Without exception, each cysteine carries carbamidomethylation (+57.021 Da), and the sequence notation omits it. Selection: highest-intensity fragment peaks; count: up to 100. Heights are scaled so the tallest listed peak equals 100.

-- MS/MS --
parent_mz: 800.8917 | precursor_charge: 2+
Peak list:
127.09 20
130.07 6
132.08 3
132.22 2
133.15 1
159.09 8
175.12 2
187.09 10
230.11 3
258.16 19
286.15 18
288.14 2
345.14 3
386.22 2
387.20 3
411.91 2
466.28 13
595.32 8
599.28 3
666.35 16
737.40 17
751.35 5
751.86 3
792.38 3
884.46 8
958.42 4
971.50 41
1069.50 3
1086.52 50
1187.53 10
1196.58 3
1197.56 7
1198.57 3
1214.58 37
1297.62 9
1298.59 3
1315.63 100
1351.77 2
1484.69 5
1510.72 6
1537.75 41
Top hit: VWTQDSFAAEYRK (confident)
Formula: C73H105N19O22; Calculated monoisotopic mass: 1599.7682 Da; Precursor mass error: +0.4 ppm; Intensity explained: 77%; Backbone bonds with an ion: 11 of 12; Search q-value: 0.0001; From protein: Rab proteins geranylgeranyltransferase component A (LOC113508531, A0A7E5X2K3); Neutral mass: 1599.769 Da
Assigned peaks: [(159.09, "Imm-W"), (230.11, "TQ internal"), (258.16, "a(2)"), (286.15, "b(2)"), (288.14, "WT internal"), (345.14, "TQD internal"), (387.20, "b(3)"), (466.28, "y(3)"), (595.32, "y(4)"), (599.28, "y(10)-NH3++"), (666.35, "y(5)"), (737.40, "y(6)"), (751.35, "y(12)++"), (792.38, "precursor-NH3++"), (884.46, "y(7)"), (971.50, "y(8)"), (1069.50, "y(9)-NH3"), (1086.52, "y(9)"), (1196.58, "y(10)-H2O"), (1197.56, "y(10)-NH3"), (1214.58, "y(10)"), (1297.62, "y(11)-H2O"), (1298.59, "b(11)"), (1315.63, "y(11)"), (1484.69, "y(12)-NH3")]

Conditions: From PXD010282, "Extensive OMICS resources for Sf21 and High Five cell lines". Species in the dataset: Spodoptera frugiperda and Trichoplusia ni. Experimental condition: strain: High Five; material: cells; extract: tryptic peptides, high pH reversed-phase prefractionated; method: MaxQuant Andromeda peak list, HCD FTMS. Proteolysis was carried out with trypsin. Fragment peaks have been charge-reduced to 1+ wherever their charge could be determined.